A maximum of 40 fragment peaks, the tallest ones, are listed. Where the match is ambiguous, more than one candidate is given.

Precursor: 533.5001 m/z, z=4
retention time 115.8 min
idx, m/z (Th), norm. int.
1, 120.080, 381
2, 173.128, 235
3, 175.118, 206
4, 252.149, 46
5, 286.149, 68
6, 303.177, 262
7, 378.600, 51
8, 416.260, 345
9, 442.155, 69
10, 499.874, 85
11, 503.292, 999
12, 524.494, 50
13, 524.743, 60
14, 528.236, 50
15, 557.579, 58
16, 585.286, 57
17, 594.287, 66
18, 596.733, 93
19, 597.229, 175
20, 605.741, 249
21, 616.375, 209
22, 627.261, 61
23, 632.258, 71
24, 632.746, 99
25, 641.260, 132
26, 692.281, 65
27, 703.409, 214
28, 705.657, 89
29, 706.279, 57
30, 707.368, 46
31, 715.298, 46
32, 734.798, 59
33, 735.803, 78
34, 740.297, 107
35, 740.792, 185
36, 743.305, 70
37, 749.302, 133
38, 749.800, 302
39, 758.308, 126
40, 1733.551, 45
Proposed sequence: QSEDEELLIDAFSLSLQR and a calcium ion in place of two protons (+37.947 Da), position not fixed by the fragments
Assignment confidence: 40%
Neutral mass: 2129.971 Da
Matched peaks: 503.29 = y4, 120.08 = Imm-F, 416.26 = y3, 303.18 = y2, 703.41 = y6, 616.38 = y5, 175.12 = y1, 442.16 = b4-H2O, 286.15 = y2-NH3, 594.29 = y10(2+), 585.29 = y10-H2O(2+), 707.37 = y12(2+), 252.15 = y4(2+)

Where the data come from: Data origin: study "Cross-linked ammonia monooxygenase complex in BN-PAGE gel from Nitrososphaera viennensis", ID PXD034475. Source organism: Nitrososphaera viennensis EN76. Recorded for this sample: strain: EN76; material: membrane protein complex (ammonia monooxygenase band); treatment: DSSO cross-linking; medium: freshwater medium with ammonium chloride and pyruvate, continuous culture; extract: DDM membrane extract, BN-PAGE band 7. Protease: trypsin. MS2 spectra: HCD, acquired on Q Exactive HF.